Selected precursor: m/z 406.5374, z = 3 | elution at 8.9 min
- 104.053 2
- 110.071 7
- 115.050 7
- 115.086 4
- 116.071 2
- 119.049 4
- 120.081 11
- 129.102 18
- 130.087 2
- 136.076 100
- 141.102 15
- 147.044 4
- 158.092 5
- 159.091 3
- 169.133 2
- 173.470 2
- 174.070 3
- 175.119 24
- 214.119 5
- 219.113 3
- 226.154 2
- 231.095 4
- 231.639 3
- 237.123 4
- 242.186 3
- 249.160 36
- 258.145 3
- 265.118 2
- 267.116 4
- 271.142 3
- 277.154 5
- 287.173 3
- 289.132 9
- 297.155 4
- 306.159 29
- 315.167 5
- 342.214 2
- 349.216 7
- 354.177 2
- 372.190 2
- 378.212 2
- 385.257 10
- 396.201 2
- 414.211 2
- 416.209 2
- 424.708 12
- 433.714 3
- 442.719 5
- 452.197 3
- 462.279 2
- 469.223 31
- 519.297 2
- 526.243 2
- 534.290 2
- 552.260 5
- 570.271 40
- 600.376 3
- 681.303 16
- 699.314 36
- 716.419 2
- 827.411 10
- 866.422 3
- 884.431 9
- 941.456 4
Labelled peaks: 175.119 is y1; 306.159 is y2; 469.223 is y3; 570.271 is y4; 699.314 is y5; 941.456 is y6; 277.154 is b2; 519.297 is b3; 158.092 is y1-17; 289.132 is y2-17; 452.197 is y3-17; 552.260 is y4-18; 681.303 is y5-18; 249.160 is a2; 237.123 is internal TY-28; 265.118 is internal TY; 354.177 is internal K[GG]E-18; 372.190 is internal K[GG]E; 104.053 is immonium M; 136.076 is immonium Y
Hits:
#1 YIK[GG]ETYMR - very strong, 99%
Monoisotopic mass: 1216.5910 Da | Precursor error: -0.6 ppm | Share of listed intensity explained: 64% | Measured neutral mass: 1216.590 Da | Stretches of unproven order: Y1-I2

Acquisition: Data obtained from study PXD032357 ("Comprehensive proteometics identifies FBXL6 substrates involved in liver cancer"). In terms of species, the sample is from Mus musculus. Proteins were digested with trypsin. Instrument used: Orbitrap Fusion. Fragmentation used: HCD.